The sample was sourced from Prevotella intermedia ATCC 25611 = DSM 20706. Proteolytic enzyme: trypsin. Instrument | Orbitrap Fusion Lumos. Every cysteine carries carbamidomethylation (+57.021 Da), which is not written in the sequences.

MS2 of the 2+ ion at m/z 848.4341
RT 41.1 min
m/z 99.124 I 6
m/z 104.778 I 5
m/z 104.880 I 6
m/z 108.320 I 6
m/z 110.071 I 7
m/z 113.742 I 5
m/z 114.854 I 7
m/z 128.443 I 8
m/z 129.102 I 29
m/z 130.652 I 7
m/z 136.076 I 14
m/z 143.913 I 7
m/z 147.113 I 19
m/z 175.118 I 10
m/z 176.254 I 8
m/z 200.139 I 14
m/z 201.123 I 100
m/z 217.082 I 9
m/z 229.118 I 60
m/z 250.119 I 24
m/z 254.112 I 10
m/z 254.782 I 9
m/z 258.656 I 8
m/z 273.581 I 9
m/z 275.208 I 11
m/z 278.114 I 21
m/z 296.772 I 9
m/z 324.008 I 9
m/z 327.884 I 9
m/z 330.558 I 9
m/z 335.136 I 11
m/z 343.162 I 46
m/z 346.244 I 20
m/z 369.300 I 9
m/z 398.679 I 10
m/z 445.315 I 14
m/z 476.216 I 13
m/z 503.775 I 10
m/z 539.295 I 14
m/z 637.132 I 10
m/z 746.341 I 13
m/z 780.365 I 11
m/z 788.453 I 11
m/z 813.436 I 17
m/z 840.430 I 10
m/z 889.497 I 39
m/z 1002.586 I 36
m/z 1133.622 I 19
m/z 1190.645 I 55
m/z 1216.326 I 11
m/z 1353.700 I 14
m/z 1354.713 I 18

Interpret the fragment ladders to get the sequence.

The precursor sits at m/z 848.4341 with charge 2+, so the neutral mass is 1694.854 Da.

y-ion series, C-terminus onward, starting at 19.018 (water plus a proton):
y1 147.113: +128.095 = K
y2 275.208: +128.095 = K
y3 346.244: +71.036 = A
y4 445.315: +99.071 = V
y 788.453: +343.138 = a gap (residues unknown)
y 889.497: +101.044 = T
y 1002.586: +113.089 = L/I
y 1133.622: +131.036 = M
y 1190.645: +57.023 = G
y 1353.700: +163.055 = Y
What is left from the last y ion to MH+: 342.16 = a mass that would fit R + W

For the b series, read from the N-terminus and start from a proton (1.007):
b2 229.118: +228.111 = a mass that would fit D + L/I, or E + V, or M + P
b3 343.162: +114.044 = N

Together the steps give [228.111]NYGMLT[343.138]VAKK, with each open stretch written as its mass. Read L as L or I.

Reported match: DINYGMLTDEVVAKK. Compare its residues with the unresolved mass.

228.111 = DI (calculated 228.111)
343.138 = DEV (calculated 343.138)
The peptide's calculated mass is 1694.855 Da.

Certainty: 99%
Peak labels: 129.102 [y1-H2O+] | 136.076 [immonium Y] | 147.113 [y1+] | 200.139 [internal AK] | 201.123 [a2+] | 217.082 [internal TD] | 229.118 [b2+] | 250.119 [internal NY-CO] | 275.208 [y2+] | 278.114 [internal NY] | 335.136 [internal NYG] | 343.162 [b3+] | 346.244 [y3+] | 445.315 [y4+] | 788.453 [y7+] | 889.497 [y8+] | 1002.586 [y9+] | 1133.622 [y10+] | 1190.645 [y11+] | 1353.700 [y12+] | 1354.713 [y12+ iso1]